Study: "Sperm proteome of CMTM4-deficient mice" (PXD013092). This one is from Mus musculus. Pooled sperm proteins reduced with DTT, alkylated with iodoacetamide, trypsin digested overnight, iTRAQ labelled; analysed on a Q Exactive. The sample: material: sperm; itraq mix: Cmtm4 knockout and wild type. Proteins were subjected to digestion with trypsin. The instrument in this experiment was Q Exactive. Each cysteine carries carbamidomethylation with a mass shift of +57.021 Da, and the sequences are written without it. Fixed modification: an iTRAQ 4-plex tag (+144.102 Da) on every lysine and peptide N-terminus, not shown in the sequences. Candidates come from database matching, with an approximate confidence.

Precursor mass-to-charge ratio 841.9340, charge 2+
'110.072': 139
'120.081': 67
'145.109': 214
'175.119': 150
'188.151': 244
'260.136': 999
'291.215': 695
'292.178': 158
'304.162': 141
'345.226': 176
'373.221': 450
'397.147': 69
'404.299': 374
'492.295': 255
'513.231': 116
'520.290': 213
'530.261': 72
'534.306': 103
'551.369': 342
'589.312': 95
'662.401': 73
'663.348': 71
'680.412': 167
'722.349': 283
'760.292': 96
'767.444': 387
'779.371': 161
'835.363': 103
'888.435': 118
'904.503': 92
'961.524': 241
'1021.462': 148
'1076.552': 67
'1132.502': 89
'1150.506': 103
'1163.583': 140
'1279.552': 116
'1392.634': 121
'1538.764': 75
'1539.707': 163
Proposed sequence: DLFSDGHSEFLK [firm]
Elemental formula: C71[13C]6H115N17[15N]2O23 | Calculated mass: 1681.8555 Da | Explained intensity: 74% | Bond coverage: 11 of 11 | Residues whose order the peaks leave open: none
Interpreted peaks:
mz,ion
260.136,b(1)
291.215,y(1)
373.221,b(2)
767.444,y(5)
404.299,y(2)
551.369,y(3)
722.349,b(5)
492.295,a(3)
961.524,y(7)
145.109,cleaved tag
520.290,b(3)
345.226,a(2)
680.412,y(4)
779.371,b(6)
1163.583,y(9)
110.072,imm(H)
589.312,b(4)-H2O
904.503,y(6)
1132.502,b(9)
662.401,y(4)-H2O
530.261,y(8)-NH3++
397.147,SDGH internal
1076.552,y(8)
120.081,imm(F)